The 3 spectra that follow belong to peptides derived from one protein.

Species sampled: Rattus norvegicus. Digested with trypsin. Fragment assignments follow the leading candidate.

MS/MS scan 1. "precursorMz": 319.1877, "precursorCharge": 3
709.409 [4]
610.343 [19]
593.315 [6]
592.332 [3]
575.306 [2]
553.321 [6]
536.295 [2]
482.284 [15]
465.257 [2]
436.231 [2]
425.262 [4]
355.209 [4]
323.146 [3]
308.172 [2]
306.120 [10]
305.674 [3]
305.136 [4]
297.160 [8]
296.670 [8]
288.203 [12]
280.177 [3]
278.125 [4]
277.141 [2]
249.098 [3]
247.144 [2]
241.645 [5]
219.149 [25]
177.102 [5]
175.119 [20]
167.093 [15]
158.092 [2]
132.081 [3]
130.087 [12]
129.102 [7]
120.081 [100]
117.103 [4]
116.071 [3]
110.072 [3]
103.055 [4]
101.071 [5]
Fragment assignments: immonium Q at 101.071, immonium H at 110.072, immonium F at 120.081, y1-NH3 at 158.092, y1 at 175.119, a2 at 219.149, y3++ at 241.645, b2 at 247.144, internal-H[+57.0215]I-CO at 280.177, y2 at 288.203, y4-NH3++ at 297.160, y4++ at 305.674, internal-H[+57.0215]I at 308.172, internal-QH[+57.0215] at 323.146, y5++ at 355.209, internal-QH[+57.0215]I at 436.231, y3-NH3 at 465.257, y3 at 482.284, y4-H2O at 592.332, y4-NH3 at 593.315, y4 at 610.343, y5 at 709.409
Peptide matches:
#1 VFVQH[+57.0215]IR, very likely

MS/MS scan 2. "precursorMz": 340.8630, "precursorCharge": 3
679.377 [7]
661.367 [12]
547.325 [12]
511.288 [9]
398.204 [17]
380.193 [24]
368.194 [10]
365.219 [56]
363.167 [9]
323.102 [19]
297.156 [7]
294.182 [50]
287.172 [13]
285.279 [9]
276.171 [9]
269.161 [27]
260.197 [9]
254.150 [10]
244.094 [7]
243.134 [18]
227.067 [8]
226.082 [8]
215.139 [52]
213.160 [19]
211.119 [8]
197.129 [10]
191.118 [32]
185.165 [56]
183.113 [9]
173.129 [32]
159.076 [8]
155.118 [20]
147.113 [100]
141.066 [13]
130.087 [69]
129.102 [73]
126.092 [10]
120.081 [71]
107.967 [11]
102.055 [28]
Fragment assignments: immonium E at 102.055, immonium F at 120.081, y1-H2O at 129.102, y1-NH3 at 130.087, y1 at 147.113, y3++ at 183.113, a2 at 185.165, b2 at 213.160, internal-LE-CO at 215.139, internal-EN-H2O at 226.082, internal-LE at 243.134, internal-EN at 244.094, y2-H2O at 276.171, y2 at 294.182, y3 at 365.219, y5-H2O at 547.325, y6-H2O at 661.367, y6 at 679.377
Peptide matches:
#1 VLENSLAFK, near certain

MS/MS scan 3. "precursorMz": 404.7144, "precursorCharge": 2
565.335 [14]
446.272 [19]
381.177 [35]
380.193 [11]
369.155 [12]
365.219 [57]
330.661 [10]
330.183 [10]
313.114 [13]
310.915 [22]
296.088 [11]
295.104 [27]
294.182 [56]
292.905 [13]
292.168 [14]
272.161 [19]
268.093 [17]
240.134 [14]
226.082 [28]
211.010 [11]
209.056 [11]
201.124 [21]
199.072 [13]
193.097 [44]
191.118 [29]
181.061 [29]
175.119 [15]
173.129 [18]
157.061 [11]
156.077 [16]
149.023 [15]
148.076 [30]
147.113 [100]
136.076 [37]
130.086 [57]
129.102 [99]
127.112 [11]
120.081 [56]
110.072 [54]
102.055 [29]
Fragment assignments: a1 at 102.055, immonium F at 120.081, y1-H2O at 129.102, y1-NH3 at 130.086, y1 at 147.113, b2-H2O at 226.082, internal-SLA at 272.161, y2 at 294.182, b3-H2O at 313.114, y3 at 365.219, y5 at 565.335
Peptide matches:
#1 ENSLAFK, near certain

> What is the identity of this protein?
Alpha-2u globulin (Mup4l4, F7EMS3).

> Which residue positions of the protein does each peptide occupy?
VFVQHIR (59-65), VLENSLAFK (66-74), ENSLAFK (68-74).

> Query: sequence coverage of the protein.
They cover 16 of 181 residues (9%).